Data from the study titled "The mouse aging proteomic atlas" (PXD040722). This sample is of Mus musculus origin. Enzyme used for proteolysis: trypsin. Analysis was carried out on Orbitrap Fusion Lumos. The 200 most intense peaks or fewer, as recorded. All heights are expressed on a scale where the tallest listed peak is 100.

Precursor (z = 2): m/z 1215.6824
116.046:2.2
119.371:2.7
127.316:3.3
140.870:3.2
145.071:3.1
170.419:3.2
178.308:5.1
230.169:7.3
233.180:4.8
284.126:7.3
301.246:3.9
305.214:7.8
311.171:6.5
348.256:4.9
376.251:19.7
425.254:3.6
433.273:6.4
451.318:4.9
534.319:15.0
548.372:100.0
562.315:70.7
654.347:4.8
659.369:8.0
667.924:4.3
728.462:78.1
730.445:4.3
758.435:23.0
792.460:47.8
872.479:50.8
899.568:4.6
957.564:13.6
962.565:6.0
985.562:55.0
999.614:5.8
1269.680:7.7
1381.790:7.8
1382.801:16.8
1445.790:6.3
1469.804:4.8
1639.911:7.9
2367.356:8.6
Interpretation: [TMTpro]-AGEPVNIPADVTGLPM[Oxidation]PK[TMTpro]
Conf.: high, 99%
PTMs: a TMTpro tag on the N-terminus, oxidation on M16 and a TMTpro tag on K18
Calculated monoisotopic mass: 2429.3485 Da
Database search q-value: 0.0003
Protein's organism: Mus musculus
Precursor neutral mass: 2429.350 Da
Order not fixed by the main ion series: P8-T12, G13-L14, P15-M16
Peak labels: int GEP = 284.126, whole tag = 305.214, int PVN = 311.171, a1 = 348.256, b1 = 376.251, b2 = 433.273, y1 = 451.318, a3 = 534.319, y2 = 548.372, b3 = 562.315, b4 = 659.369, y4-CH4SO = 728.462, a5 = 730.445, b5 = 758.435, y4 = 792.460, b6 = 872.479, a7 = 957.564, y6 = 962.565, b7 = 985.562, y7-CH4SO = 999.614, y11 = 1445.790